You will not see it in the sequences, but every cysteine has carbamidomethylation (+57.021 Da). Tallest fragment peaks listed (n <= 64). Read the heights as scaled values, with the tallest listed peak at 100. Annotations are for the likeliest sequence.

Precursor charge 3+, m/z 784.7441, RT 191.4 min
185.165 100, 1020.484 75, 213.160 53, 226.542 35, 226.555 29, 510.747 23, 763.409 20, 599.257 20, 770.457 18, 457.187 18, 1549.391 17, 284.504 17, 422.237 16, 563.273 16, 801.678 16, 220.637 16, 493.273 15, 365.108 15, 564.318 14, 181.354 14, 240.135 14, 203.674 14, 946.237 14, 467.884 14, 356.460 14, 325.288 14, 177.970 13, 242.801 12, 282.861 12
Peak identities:
m/z 185.165: a2
m/z 1020.484: y9
m/z 213.160: b2
m/z 510.747: y9++
m/z 763.409: y7
m/z 599.257: int. PCAQAA
m/z 770.457: b7
m/z 457.187: int. PCAQ
m/z 422.237: y3
m/z 493.273: y4
m/z 564.318: y5
Proposed sequence: IVLGHHLGKEFTPCAQAAFQK
P(correct): 0.90
Formula: C107H166N30O28S; Theoretical neutral mass: 2351.2209 Da; Specificity: one end was not made by the enzyme; Stretches of unproven order: I1-V2, L3-L7, G8-T12, P13-C14, A15-Q16, F19-K21

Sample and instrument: The sample material stems from Rattus norvegicus. Sample conditions: strain: Wistar; material: cerebrospinal fluid extracellular vesicles; extract: size-exclusion EV isolation, RIPA lysis, tryptic digest. The protease used was trypsin. Mass spectrometer: Q Exactive HF-X.